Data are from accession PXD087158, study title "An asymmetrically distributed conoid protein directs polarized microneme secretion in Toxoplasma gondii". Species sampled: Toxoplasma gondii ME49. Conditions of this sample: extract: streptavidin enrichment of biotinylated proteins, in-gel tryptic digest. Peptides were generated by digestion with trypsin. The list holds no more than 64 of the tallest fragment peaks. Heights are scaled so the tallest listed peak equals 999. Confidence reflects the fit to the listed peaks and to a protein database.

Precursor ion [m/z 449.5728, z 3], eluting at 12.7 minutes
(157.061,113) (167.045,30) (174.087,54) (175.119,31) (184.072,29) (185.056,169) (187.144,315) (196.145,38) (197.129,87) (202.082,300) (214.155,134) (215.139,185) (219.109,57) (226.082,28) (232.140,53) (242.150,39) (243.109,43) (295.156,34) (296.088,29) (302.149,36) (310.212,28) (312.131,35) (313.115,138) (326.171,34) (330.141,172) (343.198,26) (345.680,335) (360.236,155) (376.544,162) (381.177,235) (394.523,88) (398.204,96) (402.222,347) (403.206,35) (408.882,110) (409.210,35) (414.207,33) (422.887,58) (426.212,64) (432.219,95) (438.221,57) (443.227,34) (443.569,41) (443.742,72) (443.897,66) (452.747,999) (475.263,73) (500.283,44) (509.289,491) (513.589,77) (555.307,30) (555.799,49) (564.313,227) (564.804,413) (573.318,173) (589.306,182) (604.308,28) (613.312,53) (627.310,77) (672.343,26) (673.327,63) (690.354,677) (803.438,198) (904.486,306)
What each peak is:
  175.119 y1
  232.140 y2
  360.236 y3
  475.263 y4
  589.306 y5
  295.156 y5++
  690.354 y6
  345.680 y6++
  803.438 y7
  402.222 y7++
  904.486 y8
  452.747 y8++
  509.289 y9++
  573.318 y10++
  202.082 b2
  330.141 b3
  443.227 b4
  672.343 y6-H2O
  673.327 y6-NH3
  443.742 y8-H2O++
  500.283 y9-H2O++
  564.313 y10-H2O++
  564.804 y10-NH3++
  184.072 b2-H2O
  185.056 b2-NH3
  312.131 b3-H2O
  313.115 b3-NH3
  174.087 a2
  302.149 a3
  443.569 prec-H2O+++
  443.897 prec-NH3+++
  187.144 int(IT-CO)
  197.129 int(IT-H2O)
  214.155 int(QI-CO)
  215.139 int(IT)
  242.150 int(QI)
  243.109 int(NQ)
  343.198 int(QIT)
Match: SNQITITNDKGR
Certainty: high
Precursor error: +1.2 ppm | Share of listed intensity explained: 80% | Backbone bonds with an ion: 10 of 11 | Protein's organism: Toxoplasma gondii | Measured neutral mass: 1345.697 Da